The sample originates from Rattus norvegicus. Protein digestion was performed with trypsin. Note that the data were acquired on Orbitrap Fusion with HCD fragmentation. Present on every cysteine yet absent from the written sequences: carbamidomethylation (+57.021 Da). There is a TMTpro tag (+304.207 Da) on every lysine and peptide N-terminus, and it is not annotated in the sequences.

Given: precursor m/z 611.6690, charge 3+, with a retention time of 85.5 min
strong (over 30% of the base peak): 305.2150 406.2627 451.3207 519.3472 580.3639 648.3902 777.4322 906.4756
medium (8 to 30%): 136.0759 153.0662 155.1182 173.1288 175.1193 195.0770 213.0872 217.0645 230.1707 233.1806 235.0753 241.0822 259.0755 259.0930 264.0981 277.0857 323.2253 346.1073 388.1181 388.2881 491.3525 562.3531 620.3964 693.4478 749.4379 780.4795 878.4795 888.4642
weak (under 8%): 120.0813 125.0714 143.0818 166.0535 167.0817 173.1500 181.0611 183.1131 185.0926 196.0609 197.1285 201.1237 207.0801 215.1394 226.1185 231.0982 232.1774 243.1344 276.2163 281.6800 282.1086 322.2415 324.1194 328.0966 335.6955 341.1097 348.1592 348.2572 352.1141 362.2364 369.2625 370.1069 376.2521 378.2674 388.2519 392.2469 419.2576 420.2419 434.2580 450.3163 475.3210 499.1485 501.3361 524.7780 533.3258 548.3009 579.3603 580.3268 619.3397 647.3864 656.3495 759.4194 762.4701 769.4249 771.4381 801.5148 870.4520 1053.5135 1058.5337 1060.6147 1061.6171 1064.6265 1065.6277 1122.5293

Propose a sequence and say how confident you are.
TLEEEM[+15.9949]SLEK
Conf.: near certain, 99%

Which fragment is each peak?
173.1288 (internal-SL-CO); 183.1131 (internal-SL-H2O); 201.1237 (internal-SL); 207.0801 (internal-M[+15.9949]S-CO); 215.1394 (internal-LE-CO); 217.0645 (internal-M[+15.9949]S-H2O); 231.0982 (internal-EE-CO); 235.0753 (internal-M[+15.9949]S); 241.0822 (internal-EE-H2O); 243.1344 (internal-LE); 259.0755 (internal-EM[+15.9949]-H2O); 259.0930 (internal-EE); 277.0857 (internal-EM[+15.9949]); 281.6800 (y2-H2O^2); 305.2150 (whole tag); 348.1592 (internal-M[+15.9949]SL); 378.2674 (a1); 406.2627 (b1); 451.3207 (y1); 491.3525 (a2); 501.3361 (b2-H2O); 519.3472 (b2); 562.3531 (y2-H2O); 580.3639 (y2); 620.3964 (a3); 648.3902 (b3); 693.4478 (y3); 749.4379 (a4); 759.4194 (b4-H2O); 762.4701 (y4-H2O); 777.4322 (b4); 780.4795 (y4); 878.4795 (a5); 888.4642 (b5-H2O); 906.4756 (b5); 1053.5135 (b6); 1122.5293 (b7-H2O)

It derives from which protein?
Synaptojanin-1 (Synj1, Q62910), residues 976 to 985.

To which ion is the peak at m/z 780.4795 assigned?
Peak at m/z 780.4795, assigned y4: the last 4 residues (SLEK), charge 1+.